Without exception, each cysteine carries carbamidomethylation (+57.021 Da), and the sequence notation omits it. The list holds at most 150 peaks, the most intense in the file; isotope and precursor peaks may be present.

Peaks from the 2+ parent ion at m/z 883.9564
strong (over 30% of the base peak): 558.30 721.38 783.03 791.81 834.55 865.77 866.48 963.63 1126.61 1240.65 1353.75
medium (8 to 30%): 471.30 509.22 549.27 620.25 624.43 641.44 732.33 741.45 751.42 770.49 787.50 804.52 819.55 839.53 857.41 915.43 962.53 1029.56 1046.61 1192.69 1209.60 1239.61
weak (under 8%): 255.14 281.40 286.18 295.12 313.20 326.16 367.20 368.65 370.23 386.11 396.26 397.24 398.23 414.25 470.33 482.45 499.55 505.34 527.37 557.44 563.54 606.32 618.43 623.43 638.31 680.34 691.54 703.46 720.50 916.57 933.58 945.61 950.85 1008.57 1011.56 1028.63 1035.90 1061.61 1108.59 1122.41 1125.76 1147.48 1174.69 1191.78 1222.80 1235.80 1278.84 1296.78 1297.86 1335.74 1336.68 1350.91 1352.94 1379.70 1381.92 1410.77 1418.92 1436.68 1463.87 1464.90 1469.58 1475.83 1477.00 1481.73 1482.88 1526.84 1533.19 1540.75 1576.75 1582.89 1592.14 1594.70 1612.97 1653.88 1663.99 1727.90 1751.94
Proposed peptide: ALTQLNYELYSTGGTK[Label:13C(6)15N(2)]
Reliability: 0.99
Modifications: a heavy SILAC label on K16
Chemical formula: C72[13C]6H123N17[15N]2O27
Calculated monoisotopic mass: 1765.8978 Da
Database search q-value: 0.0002
From protein: Bifunctional purine biosynthesis protein PurH (purH, A6QFT1)
Position in protein: 20-35
Measured neutral mass: 1765.898 Da
Order not fixed by the main ion series: A1-L2, G14-K16
Annotated peaks: y11 1240.65, y9 963.63, y10 1126.61, y7 721.38, y8 834.55, y12 1353.75, y14++ 791.81, y6 558.30, y14-H2O++ 783.03, b10 1209.60, b9 1046.61, b7 804.52, y13-H2O++ 732.33, b9-NH3 1029.56, b5-H2O 509.22, b7-NH3 787.50, b6 641.44, y13++ 741.45, b6-NH3 624.43, b8-H2O 915.43, y15-H2O++ 839.53, y5 471.30, b10-NH3 1192.69, b5 527.37, b8 933.58, b10-H2O 1191.78, b11 1296.78, y4 370.23, y13 1481.73, b11-H2O 1278.84, b9-H2O 1028.63, y9-H2O 945.61, y12-NH3 1336.68, y7-H2O 703.46, b6-H2O 623.43, y12-H2O 1335.74, y9++ 482.45, b4 414.25, y10-H2O 1108.59, y14 1582.89, b4-H2O 396.26, y3 313.20, b13-H2O 1436.68, b12-H2O 1379.70, y13-H2O 1463.87, b11 M+1 1297.86, y13 M+1 1482.88

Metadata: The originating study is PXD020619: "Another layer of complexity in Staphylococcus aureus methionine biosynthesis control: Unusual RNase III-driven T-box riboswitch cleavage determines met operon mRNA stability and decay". The sample was taken from Staphylococcus aureus subsp. aureus str. Newman. Sample details: strain: Newman; material: cells; medium: chemically defined medium without methionine; treatment: methionine addition after methionine deprivation; dose: 10 mM methionine. Cleavage enzyme: trypsin. Expect fragment mass errors of up to 0.5 m/z.